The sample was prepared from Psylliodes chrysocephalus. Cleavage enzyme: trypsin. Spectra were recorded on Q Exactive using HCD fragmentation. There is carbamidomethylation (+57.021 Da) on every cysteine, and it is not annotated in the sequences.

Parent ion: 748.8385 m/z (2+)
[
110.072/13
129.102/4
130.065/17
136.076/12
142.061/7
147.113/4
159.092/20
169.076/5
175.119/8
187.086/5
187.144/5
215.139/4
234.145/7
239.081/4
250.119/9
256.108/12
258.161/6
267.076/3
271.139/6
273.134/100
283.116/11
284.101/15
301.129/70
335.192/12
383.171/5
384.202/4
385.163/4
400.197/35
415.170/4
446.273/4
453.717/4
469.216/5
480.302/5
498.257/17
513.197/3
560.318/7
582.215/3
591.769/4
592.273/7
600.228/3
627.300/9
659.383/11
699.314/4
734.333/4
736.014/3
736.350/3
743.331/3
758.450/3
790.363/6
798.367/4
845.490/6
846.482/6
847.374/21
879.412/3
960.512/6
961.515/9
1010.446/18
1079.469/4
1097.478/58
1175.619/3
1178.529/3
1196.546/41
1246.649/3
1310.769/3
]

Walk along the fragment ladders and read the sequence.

The uncharged mass of the precursor at m/z 748.8385 (2+) is 1495.662 Da.

y series, C-terminal residue first, counted from water plus a proton (19.018):
y1 147.113: +128.095 = K
y2 234.145: +87.032 = S
y3 335.192: +101.047 = T
y4 498.257: +163.065 = Y
y5 627.300: +129.043 = E
y6 790.363: +163.063 = Y
y8 1010.446: +220.083 = a mass that would fit G + Y
y9 1097.478: +87.032 = S
y10 1196.546: +99.068 = V
Last y ion to MH+: 300.12 = a mass that would fit H + Y, or N + W

b series, N-terminal end first, starting from the mass of a proton (1.007):
b2 301.129: +300.122 = a mass that would fit H + Y, or N + W
b3 400.197: +99.068 = V

Reading, N- to C-terminus: [300.122 Da]VS[220.083 Da]YEYTSK (unresolved stretches are given as masses).

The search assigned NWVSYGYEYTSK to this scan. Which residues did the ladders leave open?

The gap of 300.122 is NW, calculated 300.122.
The gap of 220.083 is YG, calculated 220.085.
The peptide's calculated mass is 1495.662 Da.

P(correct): 0.99
Assigned peaks: 129.102: y1-H2O+ | 136.076: Imm-Y | 147.113: y1+ | 159.092: Imm-W | 234.145: y2+ | 273.134: a2+ | 283.116: b2-H2O+ | 284.101: b2-NH3+ | 301.129: b2+ | 335.192: y3+ | 383.171: b3-NH3+ | 400.197: b3+ | 469.216: b4-H2O+ | 498.257: y4+ | 513.197: internal-YGYE | 627.300: y5+ | 790.363: y6+ | 1010.446: y8+ | 1079.469: y9-H2O+ | 1097.478: y9+ | 1178.529: y10-H2O+ | 1196.546: y10+